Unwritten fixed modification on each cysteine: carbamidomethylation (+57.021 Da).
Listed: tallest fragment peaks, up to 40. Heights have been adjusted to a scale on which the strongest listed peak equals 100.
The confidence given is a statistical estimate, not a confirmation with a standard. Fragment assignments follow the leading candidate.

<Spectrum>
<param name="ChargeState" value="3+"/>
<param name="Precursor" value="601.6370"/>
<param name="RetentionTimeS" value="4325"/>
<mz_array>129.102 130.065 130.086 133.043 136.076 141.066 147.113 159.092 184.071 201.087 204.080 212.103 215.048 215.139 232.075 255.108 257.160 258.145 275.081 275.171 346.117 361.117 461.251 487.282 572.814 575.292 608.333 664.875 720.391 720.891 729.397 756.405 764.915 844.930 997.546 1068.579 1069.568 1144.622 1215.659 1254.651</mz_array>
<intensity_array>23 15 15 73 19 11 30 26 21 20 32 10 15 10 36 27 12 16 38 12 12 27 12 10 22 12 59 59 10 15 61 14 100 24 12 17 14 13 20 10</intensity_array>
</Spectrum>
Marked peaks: 147.113 = y1, 275.171 = y2, 461.251 = y3, 575.292 = y4, 1144.622 = y9, 572.814 = y9^2, 1215.659 = y10, 608.333 = y10^2, 664.875 = y11^2, 729.397 = y12^2, 764.915 = y13^2, 844.930 = y14^2, 275.081 = b2, 346.117 = b3, 129.102 = y1-H2O, 130.086 = y1-NH3, 257.160 = y2-H2O, 258.145 = y2-NH3, 720.391 = y12-H2O^2, 756.405 = y13-NH3^2, 201.087 = int AE, 204.080 = int CA-CO, 215.139 = int TI, 232.075 = int CA, 361.117 = int CAE, 133.043 = C(cam) immonium, 159.092 = W immonium, 720.891 = y12-H2O^2 13C
Best hit: [Carbamyl]-ACAEIAAQRTINWQK
Estimated probability: 0.85
Also possible: anything else (confidence 0.15)
Theoretical neutral mass: 1801.8894 Da; Mass error: -0.1 ppm; Explained intensity: 82%; Order not shown by the fragments: A7-I11

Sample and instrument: The digest was prepared with trypsin. Instrument: Orbitrap Exploris 480 (fragmentation by HCD).